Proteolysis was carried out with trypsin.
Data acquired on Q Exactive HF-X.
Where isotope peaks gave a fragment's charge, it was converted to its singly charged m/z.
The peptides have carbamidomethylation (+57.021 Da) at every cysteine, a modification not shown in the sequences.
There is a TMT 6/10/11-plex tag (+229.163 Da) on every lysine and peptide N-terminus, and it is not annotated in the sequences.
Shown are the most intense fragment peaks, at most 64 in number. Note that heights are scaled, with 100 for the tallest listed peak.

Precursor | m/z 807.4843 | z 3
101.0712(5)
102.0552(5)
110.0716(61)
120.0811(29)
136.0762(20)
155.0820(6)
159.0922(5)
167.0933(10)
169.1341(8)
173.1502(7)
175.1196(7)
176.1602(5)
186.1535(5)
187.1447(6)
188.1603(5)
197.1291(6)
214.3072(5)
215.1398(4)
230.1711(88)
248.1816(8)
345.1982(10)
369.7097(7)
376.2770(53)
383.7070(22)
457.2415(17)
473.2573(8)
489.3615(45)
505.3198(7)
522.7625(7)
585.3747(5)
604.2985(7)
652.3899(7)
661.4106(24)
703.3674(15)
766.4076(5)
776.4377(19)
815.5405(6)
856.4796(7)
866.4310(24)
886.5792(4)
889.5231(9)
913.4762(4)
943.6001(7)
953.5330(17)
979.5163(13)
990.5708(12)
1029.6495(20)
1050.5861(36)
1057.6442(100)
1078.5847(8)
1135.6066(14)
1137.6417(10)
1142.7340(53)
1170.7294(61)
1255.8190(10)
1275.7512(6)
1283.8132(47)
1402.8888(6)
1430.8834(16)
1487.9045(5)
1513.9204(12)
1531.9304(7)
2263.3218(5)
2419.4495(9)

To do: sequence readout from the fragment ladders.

The precursor ion at m/z 807.4843 carries charge 3+, so its neutral mass is 2419.431 Da.

With water plus a proton (19.018) as the starting point, the y ladder from the C-terminus reads:
y1 376.2770: +357.2592 = K(+229.16)
y2 489.3615: +113.0845 = L/I
y4 661.4106: +172.0491 = a gap consistent with D + G
y5 776.4377: +115.0271 = D
y6 889.5231: +113.0854 = L/I
y7 990.5708: +101.0477 = T
y8 1137.6417: +147.0709 = F
The last y ion falls 1282.80 short of MH+, which corresponds to a gap, not read here

We read the b series from the N-terminus, starting from a proton (1.007):
b1 345.1982: +344.1909 = D with the terminal +229.16
b3 815.5405: +470.3423 = a gap consistent with K(+229.16) + L/I
b4 886.5792: +71.0387 = A
b5 943.6001: +57.0209 = G
b6 1057.6442: +114.0441 = N
b7 1170.7294: +113.0852 = L/I
b8 1283.8132: +113.0838 = L/I
b9 1430.8834: +147.0702 = F
b10 1531.9304: +101.0470 = T

From these steps alone: D{470.3423}AGNLLFTLD{172.0491}LK. L = Leu or Ile.

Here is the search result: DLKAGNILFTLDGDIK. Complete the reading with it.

The gap of 470.3423 is LK(tmt), calculated 470.342.
The gap of 172.0491 is GD, calculated 172.048.
Its calculated mass is 2419.429 Da, and the precursor gives 2419.431.

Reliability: 99%
Ion assignments:
  120.08 immonium F
  187.14 TL-CO internal
  197.13 TL-H2O internal
  215.14 TL internal
  230.17 intact tag
  345.20 b1
  376.28 y1
  489.36 y2
  661.41 y4
  776.44 y5
  815.54 b3
  886.58 b4
  889.52 y6
  943.60 b5
  990.57 y7
  1029.65 a6
  1057.64 b6
  1137.64 y8
  1142.73 a7
  1170.73 b7
  1255.82 a8
  1283.81 b8
  1402.89 a9
  1430.88 b9
  1513.92 b10-H2O
  1531.93 b10